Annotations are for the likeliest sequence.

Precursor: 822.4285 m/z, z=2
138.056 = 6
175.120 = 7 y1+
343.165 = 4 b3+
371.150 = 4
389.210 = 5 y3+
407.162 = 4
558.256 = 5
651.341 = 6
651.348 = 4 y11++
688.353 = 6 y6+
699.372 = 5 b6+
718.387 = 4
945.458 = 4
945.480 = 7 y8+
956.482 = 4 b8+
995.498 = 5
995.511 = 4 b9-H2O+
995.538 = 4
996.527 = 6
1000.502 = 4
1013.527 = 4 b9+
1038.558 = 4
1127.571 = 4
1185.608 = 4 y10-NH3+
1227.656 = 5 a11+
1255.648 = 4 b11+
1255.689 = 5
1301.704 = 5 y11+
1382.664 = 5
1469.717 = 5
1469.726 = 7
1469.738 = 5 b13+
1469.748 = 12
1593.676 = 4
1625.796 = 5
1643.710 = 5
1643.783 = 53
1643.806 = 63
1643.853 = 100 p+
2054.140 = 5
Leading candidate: INDVTRAWGLEVDR
P(correct): 90%
Matched intensity: 43%; From protein: Stomatin-like protein 1 (STOML1, Q9UBI4); Taxon: Homo sapiens; Neutral mass: 1642.842 Da; Stretches of unproven order: I1-D3, V4-R6, A7-W8, L10-E11, V12-D13

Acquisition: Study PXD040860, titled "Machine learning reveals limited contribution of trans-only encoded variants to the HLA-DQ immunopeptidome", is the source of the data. Sample species: Homo sapiens. Experimental condition: run type: fraction series; strain: IHW09084; material: HLA-homozygous B lymphoblastoid cells; medium: RPMI with 15% fetal bovine serum and sodium pyruvate; extract: HLA-DQ-bound peptides (SPVL3 antibody affinity eluate); fraction: RP-HPLC fraction 21. Undigested sample; no protease applied. Analysis was carried out on TripleTOF 5600.